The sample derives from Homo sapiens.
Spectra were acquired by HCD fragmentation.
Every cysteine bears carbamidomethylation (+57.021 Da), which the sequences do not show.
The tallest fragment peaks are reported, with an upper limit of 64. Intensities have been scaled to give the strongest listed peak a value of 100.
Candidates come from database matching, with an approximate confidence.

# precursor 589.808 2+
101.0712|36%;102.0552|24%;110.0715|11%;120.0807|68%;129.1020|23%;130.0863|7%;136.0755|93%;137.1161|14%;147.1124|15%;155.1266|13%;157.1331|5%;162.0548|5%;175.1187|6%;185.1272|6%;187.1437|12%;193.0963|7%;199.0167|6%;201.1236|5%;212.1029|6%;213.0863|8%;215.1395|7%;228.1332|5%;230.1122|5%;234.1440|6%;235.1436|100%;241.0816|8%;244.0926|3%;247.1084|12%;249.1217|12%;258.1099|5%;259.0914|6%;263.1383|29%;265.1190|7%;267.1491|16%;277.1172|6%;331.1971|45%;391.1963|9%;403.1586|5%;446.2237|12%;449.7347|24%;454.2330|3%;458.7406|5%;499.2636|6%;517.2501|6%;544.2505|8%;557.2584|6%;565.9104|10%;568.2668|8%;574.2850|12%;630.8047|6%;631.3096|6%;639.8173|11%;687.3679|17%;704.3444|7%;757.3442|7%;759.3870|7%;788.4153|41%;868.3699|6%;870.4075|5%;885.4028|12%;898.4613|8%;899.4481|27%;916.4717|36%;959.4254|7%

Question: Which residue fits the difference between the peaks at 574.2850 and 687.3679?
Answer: gap=113.0829; residue=leucine or isoleucine (L/I); residue mass=113.0841

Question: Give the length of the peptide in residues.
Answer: 10 residues in total.

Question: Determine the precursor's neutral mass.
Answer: First m/z − 1.00728, then × 2: 1177.601 Da.

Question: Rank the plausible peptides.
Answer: YVQTLQDPSK (very high)

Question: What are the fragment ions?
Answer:
- 235.1436: a2
- 136.0755: immonium Y
- 331.1971: y3
- 788.4153: y7
- 101.0712: immonium Q
- 916.4717: y8
- 263.1383: b2
- 899.4481: y8-NH3
- 449.7347: y8-H2O++
- 129.1020: y1-H2O
- 687.3679: y6
- 147.1124: y1
- 574.2850: y5
- 446.2237: y4
- 187.1437: internal TL-CO
- 391.1963: b3
- 898.4613: y8-H2O
- 213.0863: internal DP
- 130.0863: y1-NH3
- 215.1395: internal TL
- 557.2584: y5-NH3
- 212.1029: internal QT-H2O
- 499.2636: y9-H2O++
- 234.1440: y2
- 230.1122: internal QT
- 458.7406: y8++
- 228.1332: internal VQ
- 244.0926: internal QD

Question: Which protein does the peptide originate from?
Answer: ATP-binding cassette sub-family C member 11 (ABCC11, Q96J66), residues 463 to 472.

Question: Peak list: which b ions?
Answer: b2 and b3.

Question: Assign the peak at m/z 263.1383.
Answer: At m/z 263.1383: b2, corresponding to the first 2 residues (YV), charge 1+.

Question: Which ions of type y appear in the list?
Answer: y1, y2, y3, y4, y5, y6, y7 and y8.